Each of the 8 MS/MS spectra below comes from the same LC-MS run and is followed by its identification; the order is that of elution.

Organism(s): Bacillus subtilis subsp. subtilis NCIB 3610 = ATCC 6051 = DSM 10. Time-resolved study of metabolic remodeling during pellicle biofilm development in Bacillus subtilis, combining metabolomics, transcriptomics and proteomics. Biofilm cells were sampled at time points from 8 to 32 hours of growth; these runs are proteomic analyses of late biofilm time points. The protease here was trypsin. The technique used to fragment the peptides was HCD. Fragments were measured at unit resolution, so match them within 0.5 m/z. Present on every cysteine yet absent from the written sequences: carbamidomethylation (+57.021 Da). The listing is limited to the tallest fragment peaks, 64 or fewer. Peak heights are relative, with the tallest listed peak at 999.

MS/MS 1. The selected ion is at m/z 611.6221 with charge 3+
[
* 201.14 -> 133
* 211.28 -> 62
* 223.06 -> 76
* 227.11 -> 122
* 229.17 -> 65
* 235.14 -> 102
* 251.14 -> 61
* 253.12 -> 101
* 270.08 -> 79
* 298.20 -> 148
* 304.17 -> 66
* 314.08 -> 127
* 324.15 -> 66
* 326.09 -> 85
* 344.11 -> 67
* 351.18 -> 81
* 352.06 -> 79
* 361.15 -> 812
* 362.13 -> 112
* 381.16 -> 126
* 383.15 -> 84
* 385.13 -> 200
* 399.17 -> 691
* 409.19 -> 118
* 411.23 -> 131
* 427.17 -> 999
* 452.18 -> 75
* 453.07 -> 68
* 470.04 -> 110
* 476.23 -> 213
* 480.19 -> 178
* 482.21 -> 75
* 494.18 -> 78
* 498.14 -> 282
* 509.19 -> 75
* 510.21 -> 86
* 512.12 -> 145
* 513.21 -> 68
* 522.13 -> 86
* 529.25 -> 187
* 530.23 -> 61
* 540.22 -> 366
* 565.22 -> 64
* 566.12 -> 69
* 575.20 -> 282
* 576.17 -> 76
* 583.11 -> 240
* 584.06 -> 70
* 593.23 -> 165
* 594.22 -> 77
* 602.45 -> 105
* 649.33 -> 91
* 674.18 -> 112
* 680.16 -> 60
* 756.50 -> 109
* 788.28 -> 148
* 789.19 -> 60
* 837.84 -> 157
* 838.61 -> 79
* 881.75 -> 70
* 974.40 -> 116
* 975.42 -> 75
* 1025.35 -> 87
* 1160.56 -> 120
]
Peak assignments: 304.17 b3-H2O | 344.11 y2-NH3 | 361.15 y2 | 362.13 y2 isotope | 427.17 y9-H2O^3+ | 476.23 y3 | 575.20 y4 | 576.17 y4 isotope | 649.33 y9^2+ | 674.18 y5 | 756.50 y11^2+ | 788.28 y6 | 789.19 y6 isotope | 837.84 y12^2+ | 974.40 y7 | 975.42 y7 isotope | 1160.56 y8
Candidate: ASYVDHWWNVVDWR (almost certain, 99%)

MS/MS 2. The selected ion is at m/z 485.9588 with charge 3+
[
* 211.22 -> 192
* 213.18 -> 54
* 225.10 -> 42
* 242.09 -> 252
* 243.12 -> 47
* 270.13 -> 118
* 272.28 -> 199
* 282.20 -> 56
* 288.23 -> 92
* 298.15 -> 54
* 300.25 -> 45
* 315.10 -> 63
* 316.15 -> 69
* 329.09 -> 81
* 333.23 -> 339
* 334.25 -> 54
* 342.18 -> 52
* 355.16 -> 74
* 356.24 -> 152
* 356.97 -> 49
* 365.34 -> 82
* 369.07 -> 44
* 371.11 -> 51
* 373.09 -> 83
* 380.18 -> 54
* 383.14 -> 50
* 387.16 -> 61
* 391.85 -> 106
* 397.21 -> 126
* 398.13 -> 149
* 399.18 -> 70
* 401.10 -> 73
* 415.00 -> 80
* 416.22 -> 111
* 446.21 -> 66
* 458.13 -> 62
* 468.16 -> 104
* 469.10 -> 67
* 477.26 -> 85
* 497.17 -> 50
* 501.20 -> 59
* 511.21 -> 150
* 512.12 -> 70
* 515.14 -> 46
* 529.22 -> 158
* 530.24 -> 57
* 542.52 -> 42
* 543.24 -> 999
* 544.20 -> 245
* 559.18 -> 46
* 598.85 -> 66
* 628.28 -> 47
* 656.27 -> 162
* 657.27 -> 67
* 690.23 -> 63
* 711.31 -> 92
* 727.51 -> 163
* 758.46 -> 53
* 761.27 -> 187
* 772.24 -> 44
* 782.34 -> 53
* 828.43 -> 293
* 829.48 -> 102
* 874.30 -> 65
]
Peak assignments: 225.10 b2-NH3 | 242.09 b2 | 272.28 y4^2+ | 316.15 y2-NH3 | 329.09 b3 | 333.23 y2 | 365.34 b7^2+ | 391.85 b8-H2O^2+ | 398.13 b4-H2O | 415.00 y7^2+ | 416.22 b4 | 446.21 y3 | 511.21 b5-H2O | 529.22 b5 | 530.24 b5 isotope | 543.24 y4 | 544.20 y4 isotope | 628.28 b6 | 656.27 y5 | 657.27 y5 isotope | 711.31 b7-H2O | 727.51 y6 | 782.34 b8-H2O | 828.43 y7 | 829.48 y7 isotope
Candidate: IQSSIVTAIPLWK (almost certain, 99%)

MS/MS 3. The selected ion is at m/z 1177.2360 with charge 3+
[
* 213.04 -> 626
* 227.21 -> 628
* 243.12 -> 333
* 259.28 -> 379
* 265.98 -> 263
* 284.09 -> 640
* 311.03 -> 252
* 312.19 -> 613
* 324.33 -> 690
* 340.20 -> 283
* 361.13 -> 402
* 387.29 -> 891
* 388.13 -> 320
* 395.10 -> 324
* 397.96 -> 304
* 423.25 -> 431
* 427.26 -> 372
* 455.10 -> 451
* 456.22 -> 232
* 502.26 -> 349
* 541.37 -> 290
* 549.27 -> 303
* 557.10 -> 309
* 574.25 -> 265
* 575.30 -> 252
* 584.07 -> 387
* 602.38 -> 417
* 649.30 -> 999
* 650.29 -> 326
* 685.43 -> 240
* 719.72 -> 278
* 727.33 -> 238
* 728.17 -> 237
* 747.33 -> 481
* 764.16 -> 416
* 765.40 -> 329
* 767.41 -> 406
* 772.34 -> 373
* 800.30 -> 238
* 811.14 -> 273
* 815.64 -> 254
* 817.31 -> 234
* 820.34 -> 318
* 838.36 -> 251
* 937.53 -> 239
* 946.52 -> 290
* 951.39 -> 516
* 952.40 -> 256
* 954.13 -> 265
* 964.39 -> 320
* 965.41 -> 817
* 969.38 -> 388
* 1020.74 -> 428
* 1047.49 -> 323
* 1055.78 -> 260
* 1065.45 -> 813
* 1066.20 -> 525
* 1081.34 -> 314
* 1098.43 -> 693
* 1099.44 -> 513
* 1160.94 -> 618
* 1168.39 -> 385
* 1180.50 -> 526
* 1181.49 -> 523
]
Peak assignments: 284.09 b5^2+ | 387.29 y3 | 388.13 y3 isotope | 395.10 b3 | 502.26 y4 | 574.25 b15^3+ | 649.30 y5 | 650.29 y5 isotope | 719.72 b12^2+ | 727.33 b6 | 817.31 b14^2+ | 838.36 b7-H2O | 937.53 b17-H2O^2+ | 946.52 b17^2+ | 951.39 b8-H2O | 964.39 y8 | 969.38 b8 | 1047.49 y19^2+ or y9-H2O | 1065.45 y9 | 1098.43 b9 | 1099.44 b9 isotope | 1180.50 y10
Candidate: KEHTACEIELPEPVSNGFPDVDTSIDFDVLR (almost certain, 99%)

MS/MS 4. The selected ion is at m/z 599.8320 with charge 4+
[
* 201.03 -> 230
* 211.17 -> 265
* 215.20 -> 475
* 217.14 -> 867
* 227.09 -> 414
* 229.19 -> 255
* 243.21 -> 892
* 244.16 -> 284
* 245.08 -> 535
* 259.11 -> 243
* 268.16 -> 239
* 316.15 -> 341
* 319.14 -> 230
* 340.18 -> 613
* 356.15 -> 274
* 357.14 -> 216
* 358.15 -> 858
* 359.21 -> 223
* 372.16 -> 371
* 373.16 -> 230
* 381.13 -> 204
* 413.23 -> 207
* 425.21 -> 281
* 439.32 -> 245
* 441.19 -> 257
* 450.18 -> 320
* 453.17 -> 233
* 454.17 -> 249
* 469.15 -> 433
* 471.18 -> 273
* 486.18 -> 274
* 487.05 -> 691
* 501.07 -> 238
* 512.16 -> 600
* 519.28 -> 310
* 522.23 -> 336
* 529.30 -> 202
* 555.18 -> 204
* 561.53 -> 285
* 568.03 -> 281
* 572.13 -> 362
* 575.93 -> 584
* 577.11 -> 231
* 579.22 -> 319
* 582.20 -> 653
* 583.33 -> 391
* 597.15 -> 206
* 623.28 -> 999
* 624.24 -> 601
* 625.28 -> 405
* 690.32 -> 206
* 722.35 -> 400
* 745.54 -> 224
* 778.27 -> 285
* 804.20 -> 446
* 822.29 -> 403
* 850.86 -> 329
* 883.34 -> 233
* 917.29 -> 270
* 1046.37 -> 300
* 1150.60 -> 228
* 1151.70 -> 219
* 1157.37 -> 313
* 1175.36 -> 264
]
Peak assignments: 522.23 y4 | 623.28 y5 | 722.35 y6 | 745.54 b12^2+ | 778.27 b6-NH3 | 1150.60 b9
Candidate: KYREFAELIPIENAVTYLAR (highly likely, 90%)

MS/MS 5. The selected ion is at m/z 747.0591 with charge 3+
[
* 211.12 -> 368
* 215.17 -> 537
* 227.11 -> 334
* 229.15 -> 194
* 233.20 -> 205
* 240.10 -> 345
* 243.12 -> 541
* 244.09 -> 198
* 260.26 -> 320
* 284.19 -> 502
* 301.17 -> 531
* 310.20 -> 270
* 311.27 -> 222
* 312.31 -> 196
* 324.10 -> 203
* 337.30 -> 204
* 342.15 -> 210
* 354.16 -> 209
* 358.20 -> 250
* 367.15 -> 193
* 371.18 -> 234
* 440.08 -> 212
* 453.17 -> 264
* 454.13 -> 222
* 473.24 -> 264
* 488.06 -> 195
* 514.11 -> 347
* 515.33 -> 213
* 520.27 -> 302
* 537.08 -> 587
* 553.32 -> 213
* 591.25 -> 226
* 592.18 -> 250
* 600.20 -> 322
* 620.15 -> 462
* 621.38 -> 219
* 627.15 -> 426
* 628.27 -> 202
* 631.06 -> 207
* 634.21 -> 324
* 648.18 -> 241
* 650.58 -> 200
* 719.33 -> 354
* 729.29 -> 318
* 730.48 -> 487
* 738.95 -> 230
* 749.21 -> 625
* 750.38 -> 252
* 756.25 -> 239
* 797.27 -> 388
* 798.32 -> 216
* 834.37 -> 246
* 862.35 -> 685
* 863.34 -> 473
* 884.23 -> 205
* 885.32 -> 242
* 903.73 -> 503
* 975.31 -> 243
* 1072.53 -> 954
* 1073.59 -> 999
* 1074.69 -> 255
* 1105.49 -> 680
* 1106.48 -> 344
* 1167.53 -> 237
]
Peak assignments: 284.19 b3 | 310.20 y2 | 473.24 y3 | 520.27 b10^2+ | 620.15 y4 | 749.21 y5 | 750.38 y5 isotope | 797.27 b8 | 798.32 b8 isotope | 862.35 y6 | 863.34 y6 isotope | 975.31 y7 | 1072.53 y8 | 1167.53 b11
Candidate: LGIPEGTELEQPIIEFYYK (almost certain, 99%)

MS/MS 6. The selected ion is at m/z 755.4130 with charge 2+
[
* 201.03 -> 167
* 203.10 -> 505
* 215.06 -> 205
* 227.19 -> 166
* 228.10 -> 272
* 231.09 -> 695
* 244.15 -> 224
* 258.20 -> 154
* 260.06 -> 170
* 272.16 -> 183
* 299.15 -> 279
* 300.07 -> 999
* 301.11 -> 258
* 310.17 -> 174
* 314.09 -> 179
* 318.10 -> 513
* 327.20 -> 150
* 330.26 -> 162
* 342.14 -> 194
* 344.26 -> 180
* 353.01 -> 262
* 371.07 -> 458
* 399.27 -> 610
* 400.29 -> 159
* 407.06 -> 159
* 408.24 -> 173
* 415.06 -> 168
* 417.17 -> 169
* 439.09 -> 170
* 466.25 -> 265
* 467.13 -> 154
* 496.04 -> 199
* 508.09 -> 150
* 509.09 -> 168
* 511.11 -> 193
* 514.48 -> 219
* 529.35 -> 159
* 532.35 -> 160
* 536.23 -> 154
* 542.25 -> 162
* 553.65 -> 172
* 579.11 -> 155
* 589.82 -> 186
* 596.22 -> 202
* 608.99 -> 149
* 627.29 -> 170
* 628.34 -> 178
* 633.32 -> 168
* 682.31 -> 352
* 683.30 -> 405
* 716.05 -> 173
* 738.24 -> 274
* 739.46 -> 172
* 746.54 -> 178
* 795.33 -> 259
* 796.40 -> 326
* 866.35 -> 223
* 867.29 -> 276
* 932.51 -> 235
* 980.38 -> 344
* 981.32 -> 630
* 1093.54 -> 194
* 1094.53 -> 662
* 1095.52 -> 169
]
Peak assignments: 203.10 a2 | 231.09 b2 | 260.06 y2 | 300.07 b3-H2O | 318.10 b3 | 407.06 y3 | 417.17 b4 | 508.09 y4 | 627.29 b6-NH3 | 682.31 y6 | 746.54 prec-H2O^2+ | 795.33 y7 | 866.35 y8 | 980.38 y9 | 1093.54 y10
Candidate: TESVLNAISSTFLK (almost certain, 99%)

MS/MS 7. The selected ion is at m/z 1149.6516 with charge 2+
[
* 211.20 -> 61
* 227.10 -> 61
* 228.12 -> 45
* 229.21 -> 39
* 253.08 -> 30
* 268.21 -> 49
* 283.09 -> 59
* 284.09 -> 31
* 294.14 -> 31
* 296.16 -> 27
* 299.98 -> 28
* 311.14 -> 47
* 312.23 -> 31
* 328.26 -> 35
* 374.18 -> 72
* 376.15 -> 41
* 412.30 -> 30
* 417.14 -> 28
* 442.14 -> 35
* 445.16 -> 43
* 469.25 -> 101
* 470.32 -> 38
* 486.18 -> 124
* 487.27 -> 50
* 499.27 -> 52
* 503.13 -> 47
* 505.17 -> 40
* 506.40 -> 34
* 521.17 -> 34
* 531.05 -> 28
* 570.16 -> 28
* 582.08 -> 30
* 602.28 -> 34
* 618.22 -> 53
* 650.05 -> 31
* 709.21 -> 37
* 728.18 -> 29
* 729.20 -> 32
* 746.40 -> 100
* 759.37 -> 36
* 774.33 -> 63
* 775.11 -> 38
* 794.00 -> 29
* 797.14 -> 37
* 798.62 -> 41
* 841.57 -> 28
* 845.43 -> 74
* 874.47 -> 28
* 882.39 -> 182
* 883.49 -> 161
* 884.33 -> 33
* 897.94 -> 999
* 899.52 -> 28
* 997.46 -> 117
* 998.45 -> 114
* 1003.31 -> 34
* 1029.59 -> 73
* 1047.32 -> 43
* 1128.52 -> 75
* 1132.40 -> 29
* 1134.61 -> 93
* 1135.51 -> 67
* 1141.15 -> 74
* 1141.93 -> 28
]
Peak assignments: 227.10 b2 | 469.25 y4-NH3 | 470.32 y4-NH3 isotope | 486.18 y4 | 505.17 b4 | 618.22 b5 | 746.40 a6 | 774.33 b6 | 882.39 y8 | 897.94 y16^2+ | 997.46 y9
Candidate: IIYDLRPMALDDLGLIPTLR (highly likely, 90%)

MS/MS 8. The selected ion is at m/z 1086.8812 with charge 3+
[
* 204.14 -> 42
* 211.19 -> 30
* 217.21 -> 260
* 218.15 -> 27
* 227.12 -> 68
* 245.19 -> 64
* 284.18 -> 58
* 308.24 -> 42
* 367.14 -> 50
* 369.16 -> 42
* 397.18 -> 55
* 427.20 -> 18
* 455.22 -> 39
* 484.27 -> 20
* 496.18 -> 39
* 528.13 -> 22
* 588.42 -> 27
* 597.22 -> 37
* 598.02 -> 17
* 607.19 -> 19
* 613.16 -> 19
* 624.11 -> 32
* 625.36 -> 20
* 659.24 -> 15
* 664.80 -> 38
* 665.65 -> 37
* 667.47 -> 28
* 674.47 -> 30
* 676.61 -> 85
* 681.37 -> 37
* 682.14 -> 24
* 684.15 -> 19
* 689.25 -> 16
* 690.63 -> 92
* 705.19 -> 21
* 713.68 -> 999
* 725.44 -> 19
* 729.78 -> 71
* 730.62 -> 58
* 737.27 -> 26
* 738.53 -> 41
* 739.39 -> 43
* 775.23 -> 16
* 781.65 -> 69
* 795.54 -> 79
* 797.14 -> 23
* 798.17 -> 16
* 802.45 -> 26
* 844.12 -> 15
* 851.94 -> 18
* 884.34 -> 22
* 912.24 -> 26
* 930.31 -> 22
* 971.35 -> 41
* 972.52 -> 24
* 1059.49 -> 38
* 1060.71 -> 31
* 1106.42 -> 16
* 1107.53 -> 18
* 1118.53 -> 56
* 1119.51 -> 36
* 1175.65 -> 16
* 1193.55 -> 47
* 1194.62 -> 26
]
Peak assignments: 204.14 y2 | 217.21 a2 | 227.12 b2-H2O | 245.19 b2 | 367.14 y3 | 369.16 y6^2+ | 496.18 y4 | 528.13 b5 | 664.80 y11^2+ | 713.68 y12^2+ | 737.27 y6 | 884.34 y7 | 971.35 y8 | 972.52 y8 isotope | 1118.53 y9 | 1119.51 y9 isotope
Candidate: MLPEGLSAEIDHGSWPIPPIFSFLQEYGK (highly likely, 90%)